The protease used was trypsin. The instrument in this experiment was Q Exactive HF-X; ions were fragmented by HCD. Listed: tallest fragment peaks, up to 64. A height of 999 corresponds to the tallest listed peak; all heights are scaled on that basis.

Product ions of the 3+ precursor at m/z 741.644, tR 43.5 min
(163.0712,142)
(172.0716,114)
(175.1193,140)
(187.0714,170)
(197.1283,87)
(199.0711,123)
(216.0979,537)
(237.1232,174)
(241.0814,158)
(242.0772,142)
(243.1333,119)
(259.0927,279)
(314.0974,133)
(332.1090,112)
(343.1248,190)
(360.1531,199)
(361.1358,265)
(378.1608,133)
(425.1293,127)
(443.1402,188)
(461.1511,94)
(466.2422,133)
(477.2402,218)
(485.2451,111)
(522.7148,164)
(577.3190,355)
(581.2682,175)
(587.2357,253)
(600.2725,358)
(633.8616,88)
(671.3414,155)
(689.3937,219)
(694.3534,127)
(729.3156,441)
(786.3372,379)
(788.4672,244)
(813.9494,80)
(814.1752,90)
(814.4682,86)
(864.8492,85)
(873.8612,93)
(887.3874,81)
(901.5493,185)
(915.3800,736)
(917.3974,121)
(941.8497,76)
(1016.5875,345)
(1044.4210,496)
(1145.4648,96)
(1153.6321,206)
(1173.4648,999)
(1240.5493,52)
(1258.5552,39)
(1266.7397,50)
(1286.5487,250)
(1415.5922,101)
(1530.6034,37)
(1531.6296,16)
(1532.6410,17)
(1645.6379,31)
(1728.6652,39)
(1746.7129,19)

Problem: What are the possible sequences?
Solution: RSGPSDEGEEEIEDDTVTNGS
Estimated confidence: firm

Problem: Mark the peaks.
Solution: 163.0712 = y2 +GS | 378.1608 = y4 +TN | 485.2451 = b5 | 600.2725 = b6 +D | 729.3156 = b7 +E | 786.3372 = b8 +G | 915.3800 = b9 +E | 1044.4210 = b10 +E | 522.7148 = b10++ | 1173.4648 = b11 +E | 587.2357 = b11++ | 1286.5487 = b12 +I | 1415.5922 = b13 +E | 1645.6379 = b15 +DD | 360.1531 = y4-H2O | 361.1358 = y4-NH3 | 864.8492 = b16-H2O++ | 887.3874 = a9 | 1145.4648 = a11 | 1258.5552 = a12 | 172.0716 = internal NG | 187.0714 = internal EG | 241.0814 = internal EE-H2O | 243.1333 = internal EI | 259.0927 = internal EE | 314.0974 = internal SDE-H2O | 332.1090 = internal SDE | 461.1511 = internal EDDT
Probably co-isolated: SQIHDIVLVGGSTR/2 at m/z 741.41, with 175.1193 = y1 | 216.0979 = b2 | 466.2422 = b4 | 477.2402 = y5 | 581.2682 = b5 | 689.3937 = y7 | 694.3534 = b6 | 788.4672 = y8 | 901.5493 = y9 | 1153.6321 = y11